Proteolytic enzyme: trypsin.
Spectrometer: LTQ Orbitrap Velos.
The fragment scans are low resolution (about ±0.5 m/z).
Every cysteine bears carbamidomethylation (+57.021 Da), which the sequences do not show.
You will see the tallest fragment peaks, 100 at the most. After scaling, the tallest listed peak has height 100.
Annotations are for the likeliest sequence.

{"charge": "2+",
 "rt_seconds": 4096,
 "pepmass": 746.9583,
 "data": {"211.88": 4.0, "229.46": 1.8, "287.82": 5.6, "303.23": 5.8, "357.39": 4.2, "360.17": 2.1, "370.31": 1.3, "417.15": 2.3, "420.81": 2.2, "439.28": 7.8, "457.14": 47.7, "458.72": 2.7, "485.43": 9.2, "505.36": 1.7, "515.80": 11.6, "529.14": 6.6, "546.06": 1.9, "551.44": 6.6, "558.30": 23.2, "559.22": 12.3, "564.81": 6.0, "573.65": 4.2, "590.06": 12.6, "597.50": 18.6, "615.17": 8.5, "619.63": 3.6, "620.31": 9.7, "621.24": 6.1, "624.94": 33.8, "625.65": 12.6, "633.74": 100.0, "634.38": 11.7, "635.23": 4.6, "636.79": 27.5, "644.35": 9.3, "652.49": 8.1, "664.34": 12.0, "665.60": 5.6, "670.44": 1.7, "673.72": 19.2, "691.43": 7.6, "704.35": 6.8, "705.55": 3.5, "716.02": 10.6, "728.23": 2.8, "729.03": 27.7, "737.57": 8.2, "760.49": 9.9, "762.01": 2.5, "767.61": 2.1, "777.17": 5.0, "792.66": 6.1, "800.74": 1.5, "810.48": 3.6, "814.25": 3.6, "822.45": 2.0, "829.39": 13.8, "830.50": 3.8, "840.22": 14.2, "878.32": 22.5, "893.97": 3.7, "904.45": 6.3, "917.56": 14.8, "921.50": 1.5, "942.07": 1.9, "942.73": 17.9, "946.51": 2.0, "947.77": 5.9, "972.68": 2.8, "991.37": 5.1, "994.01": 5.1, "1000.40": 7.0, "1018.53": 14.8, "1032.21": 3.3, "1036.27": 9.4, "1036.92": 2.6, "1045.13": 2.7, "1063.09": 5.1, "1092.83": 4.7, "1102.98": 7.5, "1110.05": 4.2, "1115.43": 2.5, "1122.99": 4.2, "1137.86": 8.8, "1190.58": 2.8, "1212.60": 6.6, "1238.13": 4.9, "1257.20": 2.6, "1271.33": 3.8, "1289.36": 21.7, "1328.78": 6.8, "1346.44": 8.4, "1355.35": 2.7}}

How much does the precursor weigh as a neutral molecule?
The neutral mass is 1491.902 Da, from (m/z − 1.00728) × 2.

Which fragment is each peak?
{"y3": 303.23, "y4": 360.17, "y5": 457.14, "y6": 558.30, "y7": 615.17, "y13-H2O++": 624.94, "y13++": 633.74, "b6": 664.34, "b7-NH3": 760.49, "y9": 829.39, "y9 M+1": 830.50, "b8": 878.32, "b9-H2O": 917.56, "b10-H2O": 1018.53, "b10": 1036.27, "b11-H2O": 1115.43, "b12": 1190.58, "b14-H2O": 1328.78, "b14": 1346.44}

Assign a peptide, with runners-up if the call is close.
LLPNILLTGTPGVGK
Reliability: almost certain

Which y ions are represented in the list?
y3, y4, y5, y6, y7, y9 and y13.

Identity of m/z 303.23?
The m/z 303.23 peak is y3, meaning the last 3 residues (VGK), charge 1+.

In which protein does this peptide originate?
Adenylate kinase isoenzyme 6 (AK6, Q9Y3D8), residues 2 to 16.